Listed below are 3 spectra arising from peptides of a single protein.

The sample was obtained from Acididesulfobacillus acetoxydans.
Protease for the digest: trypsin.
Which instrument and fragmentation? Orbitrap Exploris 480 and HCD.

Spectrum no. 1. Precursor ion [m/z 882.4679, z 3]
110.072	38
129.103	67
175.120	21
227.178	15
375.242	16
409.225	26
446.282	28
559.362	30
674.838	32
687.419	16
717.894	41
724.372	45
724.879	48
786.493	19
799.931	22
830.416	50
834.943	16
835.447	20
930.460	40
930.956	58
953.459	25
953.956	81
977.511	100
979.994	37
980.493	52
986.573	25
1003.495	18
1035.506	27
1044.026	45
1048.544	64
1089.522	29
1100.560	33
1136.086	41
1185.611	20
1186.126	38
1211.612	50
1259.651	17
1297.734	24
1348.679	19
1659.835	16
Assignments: {"y8": 977.511, "y9": 1048.544, "y16++ isotope": 930.956, "y17++ isotope": 980.493, "y10": 1211.612, "y14++": 830.416, "y12++ isotope": 724.879, "y18++": 1044.026, "y12++": 724.372, "b13++": 717.894, "y20++": 1136.086, "y16++": 930.460, "imm. H": 110.072, "y17++": 979.994, "y19++": 1100.560, "y11++": 674.838, "b5": 559.362, "b4": 446.282, "y18-NH3++": 1035.506, "y3": 409.225, "b9": 986.573, "b12": 1297.734, "y1": 175.120, "b15++ isotope": 835.447, "y21++": 1185.611, "y11": 1348.679, "b7": 786.493, "b3": 375.242, "b6": 687.419, "y14": 1659.835, "b15++": 834.943}
Proposed sequence: KFVALQVAEPDVHYAPVKEDAYR
Certainty: 99%

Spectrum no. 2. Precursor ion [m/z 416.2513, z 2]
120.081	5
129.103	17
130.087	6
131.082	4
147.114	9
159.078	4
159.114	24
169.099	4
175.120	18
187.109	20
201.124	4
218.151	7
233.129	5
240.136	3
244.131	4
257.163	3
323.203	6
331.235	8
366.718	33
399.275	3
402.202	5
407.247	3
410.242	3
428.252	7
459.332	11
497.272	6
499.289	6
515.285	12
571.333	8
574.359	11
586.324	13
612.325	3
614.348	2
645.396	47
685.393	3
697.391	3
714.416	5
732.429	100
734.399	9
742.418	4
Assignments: {"y7": 732.429, "y6": 645.396, "y7++": 366.718, "a2": 159.114, "b2": 187.109, "y1-H2O": 129.103, "y5": 574.359, "y4": 459.332, "y1": 147.114, "y3": 331.235, "internal ADKL": 428.252, "y2": 218.151, "y6++": 323.203, "y1-NH3": 130.087, "internal SADK": 402.202, "y7-H2O": 714.416, "y2-NH3": 201.124, "internal DK": 244.131, "internal SA-CO": 131.082, "b2-H2O": 169.099, "internal SA": 159.078, "b7": 685.393, "parent-H2O++": 407.247, "b3-H2O": 240.136, "b6": 614.348}
Proposed sequence: VSADKLAK
Certainty: 99%

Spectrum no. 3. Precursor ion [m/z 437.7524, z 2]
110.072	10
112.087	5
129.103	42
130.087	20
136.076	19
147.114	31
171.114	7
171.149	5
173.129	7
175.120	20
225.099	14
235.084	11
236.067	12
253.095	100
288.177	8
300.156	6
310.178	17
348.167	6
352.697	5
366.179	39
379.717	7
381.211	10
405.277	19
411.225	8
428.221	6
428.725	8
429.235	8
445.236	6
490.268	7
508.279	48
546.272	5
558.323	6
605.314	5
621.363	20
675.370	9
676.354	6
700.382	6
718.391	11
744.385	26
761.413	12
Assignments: {"y6-NH3": 744.385, "y1": 175.120, "y6": 761.413, "y6++": 381.211, "y4++": 288.177, "parent-NH3++": 429.235, "b2": 171.114, "b6": 700.382, "b3": 300.156, "y4-NH3": 558.323, "y3-NH3": 445.236, "imm. R-NH3": 112.087, "y5++": 352.697}
Proposed sequence: IGEIMRR
Certainty: 95%
Further peaks fit a co-eluting peptide: DHIPTYK [z=2] - y1 147.114, b2 253.095, y2 310.178, b3 366.179, y3 411.225, y4 508.279, y5 621.363

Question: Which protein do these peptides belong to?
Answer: CBS domain protein (DEACI_1908, A0A8S0WND8).

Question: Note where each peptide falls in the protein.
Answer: KFVALQVAEPDVHYAPVKEDAYR (67-89), VSADKLAK (175-182), IGEIMRR (350-356).

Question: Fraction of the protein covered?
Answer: 9% coverage, from 38 of 412 residues.